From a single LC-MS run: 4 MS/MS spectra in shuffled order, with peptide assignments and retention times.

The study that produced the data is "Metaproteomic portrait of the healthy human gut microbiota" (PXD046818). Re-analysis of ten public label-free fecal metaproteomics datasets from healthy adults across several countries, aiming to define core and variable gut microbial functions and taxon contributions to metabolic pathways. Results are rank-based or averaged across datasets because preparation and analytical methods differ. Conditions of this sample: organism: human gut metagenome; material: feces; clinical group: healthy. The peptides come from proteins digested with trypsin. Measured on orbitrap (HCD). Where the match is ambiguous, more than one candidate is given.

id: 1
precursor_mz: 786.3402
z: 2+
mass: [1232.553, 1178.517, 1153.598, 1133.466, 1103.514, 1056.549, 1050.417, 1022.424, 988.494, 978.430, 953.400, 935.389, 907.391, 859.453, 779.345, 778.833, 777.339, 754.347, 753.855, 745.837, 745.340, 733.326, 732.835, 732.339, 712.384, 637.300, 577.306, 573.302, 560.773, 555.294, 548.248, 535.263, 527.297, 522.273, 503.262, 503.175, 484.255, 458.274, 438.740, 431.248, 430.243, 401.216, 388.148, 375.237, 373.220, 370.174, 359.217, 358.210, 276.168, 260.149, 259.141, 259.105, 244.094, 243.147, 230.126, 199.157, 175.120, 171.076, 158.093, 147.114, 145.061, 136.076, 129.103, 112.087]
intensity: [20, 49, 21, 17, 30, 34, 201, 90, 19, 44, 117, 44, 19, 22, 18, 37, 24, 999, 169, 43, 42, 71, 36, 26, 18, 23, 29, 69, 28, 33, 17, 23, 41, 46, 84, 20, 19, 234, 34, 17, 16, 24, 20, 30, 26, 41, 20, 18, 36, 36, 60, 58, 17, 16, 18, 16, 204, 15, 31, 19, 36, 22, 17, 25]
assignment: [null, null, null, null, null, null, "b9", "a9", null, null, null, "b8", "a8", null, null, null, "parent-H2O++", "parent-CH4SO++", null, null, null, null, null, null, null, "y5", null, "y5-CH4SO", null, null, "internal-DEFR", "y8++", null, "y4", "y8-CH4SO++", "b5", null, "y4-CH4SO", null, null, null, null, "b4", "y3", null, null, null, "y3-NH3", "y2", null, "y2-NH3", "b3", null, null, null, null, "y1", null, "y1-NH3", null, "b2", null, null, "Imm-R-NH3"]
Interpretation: SGNEDEFRN(deam)M(ox)VTR (99%)
Retention time: 92.9 min

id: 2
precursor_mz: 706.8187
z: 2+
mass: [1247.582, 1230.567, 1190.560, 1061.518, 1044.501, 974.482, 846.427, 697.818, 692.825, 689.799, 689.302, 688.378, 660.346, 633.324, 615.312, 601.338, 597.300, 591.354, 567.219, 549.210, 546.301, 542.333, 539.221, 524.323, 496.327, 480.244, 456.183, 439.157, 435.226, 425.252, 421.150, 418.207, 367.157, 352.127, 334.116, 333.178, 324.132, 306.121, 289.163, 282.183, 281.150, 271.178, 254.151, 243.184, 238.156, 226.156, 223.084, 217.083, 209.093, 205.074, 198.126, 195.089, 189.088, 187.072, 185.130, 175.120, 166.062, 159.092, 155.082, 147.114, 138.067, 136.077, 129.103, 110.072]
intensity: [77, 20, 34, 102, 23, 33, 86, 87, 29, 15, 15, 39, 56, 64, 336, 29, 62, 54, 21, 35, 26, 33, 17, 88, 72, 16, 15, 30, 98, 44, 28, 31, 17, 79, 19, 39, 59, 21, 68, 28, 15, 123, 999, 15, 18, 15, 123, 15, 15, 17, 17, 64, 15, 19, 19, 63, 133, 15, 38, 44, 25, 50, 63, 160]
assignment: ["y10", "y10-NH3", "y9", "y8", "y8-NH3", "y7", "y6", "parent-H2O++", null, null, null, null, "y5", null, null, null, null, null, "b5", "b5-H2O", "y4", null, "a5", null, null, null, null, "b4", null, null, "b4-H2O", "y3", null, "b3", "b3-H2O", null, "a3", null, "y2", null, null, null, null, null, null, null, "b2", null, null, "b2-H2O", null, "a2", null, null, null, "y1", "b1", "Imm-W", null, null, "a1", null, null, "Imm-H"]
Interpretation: (fo)-HGESQWNKENR (85%)
Retention time: 64.7 min

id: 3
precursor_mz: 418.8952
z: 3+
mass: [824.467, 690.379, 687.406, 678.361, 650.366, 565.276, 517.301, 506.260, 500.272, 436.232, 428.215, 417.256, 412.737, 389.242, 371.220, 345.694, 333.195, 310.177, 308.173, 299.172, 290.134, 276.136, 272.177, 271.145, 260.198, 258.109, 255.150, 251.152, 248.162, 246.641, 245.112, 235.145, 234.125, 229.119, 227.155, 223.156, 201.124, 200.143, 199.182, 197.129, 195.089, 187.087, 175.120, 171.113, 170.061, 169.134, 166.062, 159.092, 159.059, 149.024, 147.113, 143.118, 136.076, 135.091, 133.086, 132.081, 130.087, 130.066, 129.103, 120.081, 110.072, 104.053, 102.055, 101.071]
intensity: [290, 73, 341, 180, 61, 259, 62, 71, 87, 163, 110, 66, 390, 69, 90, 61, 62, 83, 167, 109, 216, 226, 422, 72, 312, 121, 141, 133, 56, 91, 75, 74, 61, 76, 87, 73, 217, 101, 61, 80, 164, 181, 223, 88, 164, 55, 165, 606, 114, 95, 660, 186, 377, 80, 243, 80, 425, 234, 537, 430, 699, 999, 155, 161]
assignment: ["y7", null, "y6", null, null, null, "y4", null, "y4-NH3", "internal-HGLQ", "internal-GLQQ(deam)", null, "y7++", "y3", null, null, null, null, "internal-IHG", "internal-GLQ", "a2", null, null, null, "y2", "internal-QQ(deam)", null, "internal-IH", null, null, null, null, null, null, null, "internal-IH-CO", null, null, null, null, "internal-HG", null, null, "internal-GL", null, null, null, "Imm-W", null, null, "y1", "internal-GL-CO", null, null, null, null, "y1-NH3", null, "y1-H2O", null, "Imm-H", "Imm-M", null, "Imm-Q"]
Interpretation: MWIHGLQQ(deam)LK (95%)
Retention time: 171.4 min

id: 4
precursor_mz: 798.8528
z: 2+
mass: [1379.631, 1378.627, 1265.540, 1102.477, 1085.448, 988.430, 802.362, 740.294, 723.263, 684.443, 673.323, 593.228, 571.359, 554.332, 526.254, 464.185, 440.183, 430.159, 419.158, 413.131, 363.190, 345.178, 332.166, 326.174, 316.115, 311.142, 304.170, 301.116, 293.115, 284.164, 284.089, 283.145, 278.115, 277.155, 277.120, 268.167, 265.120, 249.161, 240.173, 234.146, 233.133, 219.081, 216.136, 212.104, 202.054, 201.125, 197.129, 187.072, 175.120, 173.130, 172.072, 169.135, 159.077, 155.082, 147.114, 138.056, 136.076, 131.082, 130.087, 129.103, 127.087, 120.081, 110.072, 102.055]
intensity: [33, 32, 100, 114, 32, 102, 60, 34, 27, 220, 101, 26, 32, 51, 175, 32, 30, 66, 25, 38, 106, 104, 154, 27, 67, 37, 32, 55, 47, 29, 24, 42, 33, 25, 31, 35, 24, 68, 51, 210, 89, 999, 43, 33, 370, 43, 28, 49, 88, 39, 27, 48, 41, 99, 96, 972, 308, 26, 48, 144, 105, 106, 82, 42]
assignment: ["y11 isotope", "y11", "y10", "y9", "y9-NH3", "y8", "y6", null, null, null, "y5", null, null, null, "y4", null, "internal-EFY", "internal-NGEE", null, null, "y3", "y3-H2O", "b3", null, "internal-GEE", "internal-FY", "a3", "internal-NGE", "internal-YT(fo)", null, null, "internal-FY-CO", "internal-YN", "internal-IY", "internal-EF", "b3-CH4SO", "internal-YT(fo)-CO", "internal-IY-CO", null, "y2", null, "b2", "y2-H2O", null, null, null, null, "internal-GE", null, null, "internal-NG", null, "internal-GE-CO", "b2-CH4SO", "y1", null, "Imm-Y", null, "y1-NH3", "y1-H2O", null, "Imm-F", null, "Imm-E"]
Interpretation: AM(ox)IYNGEEFYT(fo)SK (90%)
Retention time: 161.5 min